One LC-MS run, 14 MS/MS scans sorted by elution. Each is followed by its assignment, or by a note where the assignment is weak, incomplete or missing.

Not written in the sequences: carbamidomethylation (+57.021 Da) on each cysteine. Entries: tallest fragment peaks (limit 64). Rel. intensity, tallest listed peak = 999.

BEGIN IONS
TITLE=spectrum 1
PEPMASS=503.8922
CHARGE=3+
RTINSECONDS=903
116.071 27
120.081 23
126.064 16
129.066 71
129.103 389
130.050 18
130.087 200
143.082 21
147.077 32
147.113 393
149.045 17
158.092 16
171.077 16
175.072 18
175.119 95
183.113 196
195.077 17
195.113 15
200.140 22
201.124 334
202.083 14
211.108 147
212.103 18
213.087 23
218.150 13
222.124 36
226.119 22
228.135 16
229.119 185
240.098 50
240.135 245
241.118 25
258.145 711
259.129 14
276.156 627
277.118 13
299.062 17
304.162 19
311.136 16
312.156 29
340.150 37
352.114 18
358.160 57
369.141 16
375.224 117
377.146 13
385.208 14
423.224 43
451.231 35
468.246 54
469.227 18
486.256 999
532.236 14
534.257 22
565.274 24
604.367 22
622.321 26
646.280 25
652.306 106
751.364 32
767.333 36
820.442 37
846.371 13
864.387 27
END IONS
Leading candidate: SSNKDNPDSNFER (0.90)
Modified residues: none; Calculated monoisotopic mass: 1508.6492 Da
Annotation: y1 at 175.12; y2 at 304.16; y3 at 451.23; y3²⁺ at 226.12; y4 at 565.27; y5 at 652.31; y6 at 767.33; y7 at 864.39; b2 at 175.07; b5 at 532.24; b6 at 646.28; y1-NH3 at 158.09; y7-H2O at 846.37; a2 at 147.08; imm. F at 120.08

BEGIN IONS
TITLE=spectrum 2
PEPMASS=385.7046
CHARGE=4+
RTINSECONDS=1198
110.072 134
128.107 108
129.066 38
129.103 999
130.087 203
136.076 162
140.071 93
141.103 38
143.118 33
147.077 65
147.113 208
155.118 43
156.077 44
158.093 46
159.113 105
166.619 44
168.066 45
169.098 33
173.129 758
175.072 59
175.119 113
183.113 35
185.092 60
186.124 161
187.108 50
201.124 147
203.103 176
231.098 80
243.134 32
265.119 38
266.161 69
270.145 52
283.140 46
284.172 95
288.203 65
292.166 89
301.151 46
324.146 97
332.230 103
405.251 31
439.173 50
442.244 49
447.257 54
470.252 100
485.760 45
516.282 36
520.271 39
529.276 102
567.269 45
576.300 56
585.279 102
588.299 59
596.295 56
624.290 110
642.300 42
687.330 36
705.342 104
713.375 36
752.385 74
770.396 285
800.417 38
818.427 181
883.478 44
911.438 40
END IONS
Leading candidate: TVTEYKIEEDGKK (0.99)
Modified residues: none; Calculated monoisotopic mass: 1538.7828 Da
Annotation: y1 at 147.11; y3 at 332.23; y3²⁺ at 166.62; y4 at 447.26; y5 at 576.30; y6 at 705.34; y7 at 818.43; b2 at 201.12; y1-H2O at 129.10; y1-NH3 at 130.09; y6-H2O at 687.33; y7-H2O at 800.42; b2-H2O at 183.11; b11-H2O²⁺ at 624.29; a2 at 173.13; int(DGK) at 301.15; int(YKI) at 405.25; imm. Y at 136.08
Further peaks fit a co-eluting peptide: VSSLGKDWHK [z=3] - b2 at 187.11; y2 at 284.17; y3 at 470.25; y4 at 585.28; y5 at 713.38; y6 at 770.40; y7 at 883.48

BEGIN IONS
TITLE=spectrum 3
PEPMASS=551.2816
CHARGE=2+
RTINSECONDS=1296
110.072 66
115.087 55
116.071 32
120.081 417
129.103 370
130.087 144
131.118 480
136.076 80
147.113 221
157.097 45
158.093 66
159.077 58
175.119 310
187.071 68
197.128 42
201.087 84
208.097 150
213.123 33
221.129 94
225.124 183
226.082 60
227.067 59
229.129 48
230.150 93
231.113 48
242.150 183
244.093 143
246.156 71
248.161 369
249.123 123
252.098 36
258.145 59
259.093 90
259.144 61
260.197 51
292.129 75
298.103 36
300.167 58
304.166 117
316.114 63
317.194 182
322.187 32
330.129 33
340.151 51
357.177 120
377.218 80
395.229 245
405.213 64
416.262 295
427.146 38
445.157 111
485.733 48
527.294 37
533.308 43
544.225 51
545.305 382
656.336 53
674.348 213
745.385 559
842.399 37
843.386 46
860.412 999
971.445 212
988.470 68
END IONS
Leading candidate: LQDAEEVAAR (0.99)
Modified residues: none; Calculated monoisotopic mass: 1100.5462 Da
Annotation: y1 at 175.12; y2 at 246.16; y3 at 317.19; y4 at 416.26; y5 at 545.31; y6 at 674.35; y7 at 745.39; y8 at 860.41; y9 at 988.47; b2 at 242.15; b3 at 357.18; y1-NH3 at 158.09; y2-NH3 at 229.13; y3-NH3 at 300.17; y5-H2O at 527.29; y6-H2O at 656.34; y8-H2O at 842.40; y8-NH3 at 843.39; y9-NH3 at 971.45; y9-H2O²⁺ at 485.73; b2-NH3 at 225.12; b3-NH3 at 340.15; int(DA-CO) at 159.08; int(DA) at 187.07; int(AE) at 201.09; int(QD) at 244.09; int(EE) at 259.09; int(DAE-H2O) at 298.10; int(DAE) at 316.11; int(AEE) at 330.13; int(DAEE) at 445.16

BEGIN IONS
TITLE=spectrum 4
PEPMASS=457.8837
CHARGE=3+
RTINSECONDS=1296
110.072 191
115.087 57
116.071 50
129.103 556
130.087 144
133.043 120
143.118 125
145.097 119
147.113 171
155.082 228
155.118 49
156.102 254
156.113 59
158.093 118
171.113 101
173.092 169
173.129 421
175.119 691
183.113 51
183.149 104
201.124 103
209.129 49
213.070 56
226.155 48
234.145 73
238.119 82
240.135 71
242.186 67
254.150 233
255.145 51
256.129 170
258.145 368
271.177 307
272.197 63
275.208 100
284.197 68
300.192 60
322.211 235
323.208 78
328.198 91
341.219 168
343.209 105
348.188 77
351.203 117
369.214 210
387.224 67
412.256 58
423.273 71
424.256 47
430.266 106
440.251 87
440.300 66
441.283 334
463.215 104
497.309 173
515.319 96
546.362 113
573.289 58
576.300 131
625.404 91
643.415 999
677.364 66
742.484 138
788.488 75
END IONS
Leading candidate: CPSSHNILDNSK (0.90)
Modified residues: only the fixed ones; Calculated monoisotopic mass: 1370.6249 Da
Annotation: y1 at 147.11; y2 at 234.15; y3 at 348.19; y4 at 463.22; y5 at 576.30; y1-H2O at 129.10; y1-NH3 at 130.09; a1 at 133.04; imm. H at 110.07

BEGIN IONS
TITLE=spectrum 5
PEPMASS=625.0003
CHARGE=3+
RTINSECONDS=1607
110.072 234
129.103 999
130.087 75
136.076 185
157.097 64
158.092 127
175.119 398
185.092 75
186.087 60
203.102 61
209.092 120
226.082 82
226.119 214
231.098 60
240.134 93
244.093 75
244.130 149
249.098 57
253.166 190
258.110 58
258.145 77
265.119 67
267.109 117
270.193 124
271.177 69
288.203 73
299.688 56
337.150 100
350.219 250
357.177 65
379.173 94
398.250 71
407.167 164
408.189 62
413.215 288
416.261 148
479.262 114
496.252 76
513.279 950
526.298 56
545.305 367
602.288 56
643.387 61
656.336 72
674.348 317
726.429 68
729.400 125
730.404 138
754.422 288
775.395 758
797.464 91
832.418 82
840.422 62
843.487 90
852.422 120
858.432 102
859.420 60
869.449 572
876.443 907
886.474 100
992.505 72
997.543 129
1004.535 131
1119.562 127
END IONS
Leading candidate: LRQDLQDKTTEEQLR (0.99)
Modified residues: none; Calculated monoisotopic mass: 1871.9701 Da
Annotation: y1 at 175.12; y2 at 288.20; y3 at 416.26; y4 at 545.31; y5 at 674.35; y6 at 775.40; y7 at 876.44; y8 at 1004.54; y9 at 1119.56; b2 at 270.19; b3 at 398.25; b4 at 513.28; b6 at 754.42; b7 at 869.45; b8 at 997.54; y1-NH3 at 158.09; y2-NH3 at 271.18; y5-H2O at 656.34; y7-H2O at 858.43; y7-NH3 at 859.42; b2-NH3 at 253.17; b4-NH3 at 496.25; b7-NH3 at 852.42; a6 at 726.43; int(TT-H2O) at 185.09; int(TT) at 203.10; int(TE) at 231.10; int(QD) at 244.09; int(DK) at 244.13; int(EQ) at 258.11; int(QDL) at 357.18

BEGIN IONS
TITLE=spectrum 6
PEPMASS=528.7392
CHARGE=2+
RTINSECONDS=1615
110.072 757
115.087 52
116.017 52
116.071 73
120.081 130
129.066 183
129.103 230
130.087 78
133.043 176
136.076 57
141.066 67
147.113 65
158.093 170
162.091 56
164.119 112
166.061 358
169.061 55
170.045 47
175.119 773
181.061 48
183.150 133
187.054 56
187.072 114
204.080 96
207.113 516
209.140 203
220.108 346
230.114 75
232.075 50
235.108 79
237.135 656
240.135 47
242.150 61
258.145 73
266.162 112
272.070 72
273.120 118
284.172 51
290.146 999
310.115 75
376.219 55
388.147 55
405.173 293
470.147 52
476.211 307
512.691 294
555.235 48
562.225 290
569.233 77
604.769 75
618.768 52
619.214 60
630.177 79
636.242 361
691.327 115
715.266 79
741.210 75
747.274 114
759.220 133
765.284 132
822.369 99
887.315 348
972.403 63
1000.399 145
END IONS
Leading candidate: SFMGEETQK (0.90)
Modified residues: none; Calculated monoisotopic mass: 1055.4594 Da
Annotation: y1 at 147.11; y3 at 376.22; y6 at 691.33; y7 at 822.37; b2 at 235.11; y1-H2O at 129.10; y1-NH3 at 130.09; y2-NH3 at 258.15; a2 at 207.11; imm. F at 120.08
Further peaks fit a co-eluting peptide: VHKECCHGDLLECADDR [z=4] - y1 at 175.12; b2 at 237.14; y2 at 290.15; y3 at 405.17; y4 at 476.21; y5 at 636.24; y6 at 765.28

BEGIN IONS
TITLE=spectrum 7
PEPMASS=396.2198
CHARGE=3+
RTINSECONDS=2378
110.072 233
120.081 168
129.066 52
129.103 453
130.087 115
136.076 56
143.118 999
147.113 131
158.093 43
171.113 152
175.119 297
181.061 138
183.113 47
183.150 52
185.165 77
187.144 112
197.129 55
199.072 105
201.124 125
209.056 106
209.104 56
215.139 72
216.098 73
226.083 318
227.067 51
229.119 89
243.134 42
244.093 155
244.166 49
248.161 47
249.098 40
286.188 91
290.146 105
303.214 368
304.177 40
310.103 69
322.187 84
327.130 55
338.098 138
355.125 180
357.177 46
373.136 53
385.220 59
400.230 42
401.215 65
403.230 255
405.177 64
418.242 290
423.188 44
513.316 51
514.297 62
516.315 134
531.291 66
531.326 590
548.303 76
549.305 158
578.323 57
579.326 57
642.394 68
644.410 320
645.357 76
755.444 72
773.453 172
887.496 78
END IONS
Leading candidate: AVENELLDRK (0.99)
Modified residues: none; Calculated monoisotopic mass: 1185.6354 Da
Annotation: y1 at 147.11; y2 at 303.21; y3 at 418.24; y4 at 531.33; y5 at 644.41; y6 at 773.45; y7 at 887.50; b2 at 171.11; y1-H2O at 129.10; y1-NH3 at 130.09; y2-NH3 at 286.19; y3-H2O at 400.23; y3-NH3 at 401.22; y4-H2O at 513.32; y4-NH3 at 514.30; y6-H2O at 755.44; y9-H2O²⁺ at 549.31; a2 at 143.12; int(VE-CO) at 201.12; int(EL-CO) at 215.14; int(EN-CO) at 216.10; int(EN-H2O) at 226.08; int(VE) at 229.12; int(EL) at 243.13; int(EN) at 244.09; int(ENE-H2O) at 355.13; int(NEL) at 357.18; int(ENE) at 373.14; int(LDR) at 385.22

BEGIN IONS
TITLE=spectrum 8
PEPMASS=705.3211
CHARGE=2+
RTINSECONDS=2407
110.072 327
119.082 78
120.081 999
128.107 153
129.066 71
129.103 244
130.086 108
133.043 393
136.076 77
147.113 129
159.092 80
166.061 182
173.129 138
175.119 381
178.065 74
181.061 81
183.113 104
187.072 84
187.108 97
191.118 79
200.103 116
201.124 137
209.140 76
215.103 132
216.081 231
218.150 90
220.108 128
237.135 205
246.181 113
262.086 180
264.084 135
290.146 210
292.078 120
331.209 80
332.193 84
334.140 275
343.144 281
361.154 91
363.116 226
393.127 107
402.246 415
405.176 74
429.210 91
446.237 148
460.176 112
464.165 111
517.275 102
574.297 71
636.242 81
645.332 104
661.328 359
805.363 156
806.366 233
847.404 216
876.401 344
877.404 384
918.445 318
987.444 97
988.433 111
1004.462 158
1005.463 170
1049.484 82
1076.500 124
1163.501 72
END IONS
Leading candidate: VTCMAWSQNNAK (0.99)
Modified residues: only the fixed ones; Calculated monoisotopic mass: 1408.6228 Da
Annotation: y1 at 147.11; y2 at 218.15; y3 at 332.19; y4 at 446.24; y5 at 574.30; y6 at 661.33; y7 at 847.40; y8 at 918.45; y9 at 1049.48; b2 at 201.12; b3 at 361.15; y1-H2O at 129.10; y1-NH3 at 130.09; y4-NH3 at 429.21; b2-H2O at 183.11; b3-H2O at 343.14; a2 at 173.13; int(CMA) at 363.12; int(TCM) at 393.13; int(TCMA) at 464.17; imm. C(cam) at 133.04; imm. W at 159.09

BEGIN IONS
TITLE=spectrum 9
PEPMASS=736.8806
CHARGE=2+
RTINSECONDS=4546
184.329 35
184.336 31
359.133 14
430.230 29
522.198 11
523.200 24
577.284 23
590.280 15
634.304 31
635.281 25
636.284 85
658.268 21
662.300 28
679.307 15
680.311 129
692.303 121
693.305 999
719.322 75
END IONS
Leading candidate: MSNALAIQVDPEGK (0.60); or another sequence or form (0.40)
Annotation: y4 at 430.23

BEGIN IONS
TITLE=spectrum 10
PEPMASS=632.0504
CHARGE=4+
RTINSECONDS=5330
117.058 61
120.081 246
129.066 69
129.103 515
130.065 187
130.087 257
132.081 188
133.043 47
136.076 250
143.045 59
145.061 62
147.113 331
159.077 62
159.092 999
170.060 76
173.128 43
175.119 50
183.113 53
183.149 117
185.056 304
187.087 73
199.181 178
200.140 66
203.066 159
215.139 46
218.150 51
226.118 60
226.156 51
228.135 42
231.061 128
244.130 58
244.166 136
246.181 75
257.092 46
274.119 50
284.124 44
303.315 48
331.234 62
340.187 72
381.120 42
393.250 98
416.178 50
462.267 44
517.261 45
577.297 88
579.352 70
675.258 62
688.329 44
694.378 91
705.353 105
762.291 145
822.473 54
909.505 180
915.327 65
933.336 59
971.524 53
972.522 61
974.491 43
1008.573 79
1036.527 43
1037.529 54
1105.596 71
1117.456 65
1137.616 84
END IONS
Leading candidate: DDWSGSDGKDDPIEVSKDSVFVK (0.90)
Modified residues: none; Calculated monoisotopic mass: 2524.1605 Da
Annotation: y1 at 147.11; y2 at 246.18; y3 at 393.25; y5 at 579.35; y6 at 694.38; y7 at 822.47; y8 at 909.51; y9 at 1008.57; y10 at 1137.62; b2 at 231.06; y1-H2O at 129.10; y1-NH3 at 130.09; y18-NH3²⁺ at 974.49; a2 at 203.07; int(SG) at 145.06; int(KD) at 244.13; int(WS) at 274.12; int(PIE) at 340.19; int(DGKD) at 416.18; imm. F at 120.08; imm. W at 159.09

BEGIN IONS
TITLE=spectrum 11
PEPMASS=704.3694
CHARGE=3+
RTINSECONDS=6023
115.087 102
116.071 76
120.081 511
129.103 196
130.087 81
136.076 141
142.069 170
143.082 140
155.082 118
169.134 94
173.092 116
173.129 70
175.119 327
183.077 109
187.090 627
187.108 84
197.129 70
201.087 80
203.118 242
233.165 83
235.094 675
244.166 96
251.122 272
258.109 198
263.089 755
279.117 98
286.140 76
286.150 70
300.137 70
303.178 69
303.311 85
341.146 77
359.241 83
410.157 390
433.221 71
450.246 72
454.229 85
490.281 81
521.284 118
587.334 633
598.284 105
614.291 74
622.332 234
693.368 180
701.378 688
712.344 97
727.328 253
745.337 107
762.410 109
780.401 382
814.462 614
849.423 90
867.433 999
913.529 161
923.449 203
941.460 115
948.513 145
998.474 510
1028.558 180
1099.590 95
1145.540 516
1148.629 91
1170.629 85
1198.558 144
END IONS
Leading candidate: EAGTKEEPVAADVINPMALR (0.99)
Modified residues: none; Calculated monoisotopic mass: 2110.0729 Da
Annotation: y1 at 175.12; y3 at 359.24; y4 at 490.28; y5 at 587.33; y6 at 701.38; y7 at 814.46; y8 at 913.53; y9 at 1028.56; y10 at 1099.59; y11 at 1170.63; b2 at 201.09; b3 at 258.11; b7 at 745.34; b9 at 941.46; b12 at 1198.56; b2-H2O at 183.08; b4-H2O at 341.15; b6-H2O at 598.28; b6-NH3²⁺ at 300.14; b7-H2O at 727.33; b9-H2O at 923.45; a2 at 173.09; int(ADV) at 286.14; int(PVAAD) at 454.23
Further peaks fit a co-eluting peptide: MMFMSSATAFQR [z=2] - b2 at 263.09; y2 at 303.18; b3 at 410.16; y3 at 450.25; y4 at 521.28; y5 at 622.33; y6 at 693.37; y7 at 780.40; y8 at 867.43; y9 at 998.47; y10 at 1145.54

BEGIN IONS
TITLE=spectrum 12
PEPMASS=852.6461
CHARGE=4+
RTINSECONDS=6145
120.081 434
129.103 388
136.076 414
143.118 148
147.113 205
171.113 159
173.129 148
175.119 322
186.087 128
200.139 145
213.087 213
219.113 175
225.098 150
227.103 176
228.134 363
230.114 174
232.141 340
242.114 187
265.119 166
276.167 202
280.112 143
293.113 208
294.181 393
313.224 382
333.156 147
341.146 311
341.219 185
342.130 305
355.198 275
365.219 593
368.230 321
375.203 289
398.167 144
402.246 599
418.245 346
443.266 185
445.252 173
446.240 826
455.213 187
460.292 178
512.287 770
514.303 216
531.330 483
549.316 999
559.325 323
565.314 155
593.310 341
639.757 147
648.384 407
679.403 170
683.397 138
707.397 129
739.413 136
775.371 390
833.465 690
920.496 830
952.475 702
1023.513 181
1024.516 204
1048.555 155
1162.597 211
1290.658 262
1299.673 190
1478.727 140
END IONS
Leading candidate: LGTDKCDNSSMSLQMGYTQGANQSGQVFGLGR (0.90)
Modified residues: only the fixed ones; Calculated monoisotopic mass: 3406.5340 Da
Annotation: y1 at 175.12; y2 at 232.14; y4 at 402.25; y5 at 549.32; y6 at 648.38; y8 at 833.47; y9 at 920.50; y10 at 1048.56; y11 at 1162.60; y13 at 1290.66; b2 at 171.11; b12-H2O²⁺ at 639.76; a2 at 143.12; int(GLG) at 228.13; int(QVF) at 375.20; imm. F at 120.08; imm. Y at 136.08

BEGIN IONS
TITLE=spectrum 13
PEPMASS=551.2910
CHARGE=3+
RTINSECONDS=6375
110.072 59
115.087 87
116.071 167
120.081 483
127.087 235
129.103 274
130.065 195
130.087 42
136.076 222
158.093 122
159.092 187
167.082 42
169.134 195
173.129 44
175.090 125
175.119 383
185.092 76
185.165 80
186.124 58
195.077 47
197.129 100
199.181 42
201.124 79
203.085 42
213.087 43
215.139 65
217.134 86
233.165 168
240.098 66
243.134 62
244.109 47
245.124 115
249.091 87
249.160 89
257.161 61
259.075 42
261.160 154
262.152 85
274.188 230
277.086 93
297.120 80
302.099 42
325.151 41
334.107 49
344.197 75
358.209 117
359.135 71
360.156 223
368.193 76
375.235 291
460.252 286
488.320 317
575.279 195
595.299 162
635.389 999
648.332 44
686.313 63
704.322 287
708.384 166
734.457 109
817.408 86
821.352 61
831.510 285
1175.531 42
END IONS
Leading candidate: M(ox)EGKPFDPVFILSR (0.99)
Modified residues: oxidation on M1; Calculated monoisotopic mass: 1650.8440 Da
Annotation: y1 at 175.12; y2 at 262.15; y3 at 375.24; y4 at 488.32; y5 at 635.39; y6 at 734.46; y7 at 831.51; b2 at 277.09; b3 at 334.11; b7 at 821.35; y1-NH3 at 158.09; y2-NH3 at 245.12; y3-NH3 at 358.21; b2-CH4SO at 213.09; b2-H2O at 259.08; a2 at 249.09; int(PV-CO) at 169.13; int(LS-CO) at 173.13; int(GK) at 186.12; int(PV) at 197.13; int(LS) at 201.12; int(FI-CO) at 233.17; int(FI) at 261.16; int(PVF) at 344.20; int(PFD) at 360.16; imm. F at 120.08

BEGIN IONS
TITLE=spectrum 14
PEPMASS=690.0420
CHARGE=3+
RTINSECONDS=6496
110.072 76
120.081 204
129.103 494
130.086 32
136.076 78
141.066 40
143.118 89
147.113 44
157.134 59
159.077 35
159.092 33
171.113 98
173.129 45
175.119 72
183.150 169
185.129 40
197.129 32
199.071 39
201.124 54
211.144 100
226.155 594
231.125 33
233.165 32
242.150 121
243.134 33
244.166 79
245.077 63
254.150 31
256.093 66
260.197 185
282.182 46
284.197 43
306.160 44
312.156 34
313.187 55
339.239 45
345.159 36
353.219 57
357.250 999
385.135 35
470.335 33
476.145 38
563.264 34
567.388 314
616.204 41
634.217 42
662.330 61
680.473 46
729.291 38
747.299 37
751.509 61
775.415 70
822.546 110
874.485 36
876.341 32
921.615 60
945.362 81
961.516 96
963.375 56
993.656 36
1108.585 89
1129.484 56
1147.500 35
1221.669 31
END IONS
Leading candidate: GTDECAIESIAVAAIPIPKL (0.99)
Modified residues: only the fixed ones; Calculated monoisotopic mass: 2067.0922 Da
Annotation: y2 at 260.20; y3 at 357.25; y4 at 470.34; y5 at 567.39; y5²⁺ at 284.20; y6 at 680.47; y7 at 751.51; y8 at 822.55; y9 at 921.62; b2 at 159.08; b6 at 634.22; b7 at 747.30; b8 at 876.34; b9 at 963.38; b11 at 1147.50; y3-H2O at 339.24; b2-H2O at 141.07; b3-H2O at 256.09; b4-H2O at 385.14; b6-H2O at 616.20; b7-H2O at 729.29; b9-H2O at 945.36; b11-H2O at 1129.48; int(AV-CO) at 143.12; int(AI-CO) at 157.13; int(AV) at 171.11; int(SI-CO) at 173.13; int(IP-CO) at 183.15; int(AI) at 185.13; int(SI) at 201.12; int(IP) at 211.14; int(PK) at 226.16; int(AVA) at 242.15; int(IE) at 243.13; int(DE) at 245.08; int(AIP) at 282.18; int(AVAA) at 313.19; int(CAI) at 345.16; int(AAIP) at 353.22; int(DECA) at 476.15

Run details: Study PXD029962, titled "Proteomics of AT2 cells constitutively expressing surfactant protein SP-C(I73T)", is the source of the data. Sample from Mus musculus. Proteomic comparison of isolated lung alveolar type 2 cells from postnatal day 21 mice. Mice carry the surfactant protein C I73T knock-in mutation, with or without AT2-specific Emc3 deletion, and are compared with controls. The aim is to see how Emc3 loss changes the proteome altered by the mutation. Sample details: strain: C57BL/6J; material: isolated lung alveolar type 2 cells; genotype: Sftpc I73T knock-in (I73T/CreERT). Proteins were digested with trypsin. Spectra were recorded on Q Exactive HF using HCD fragmentation.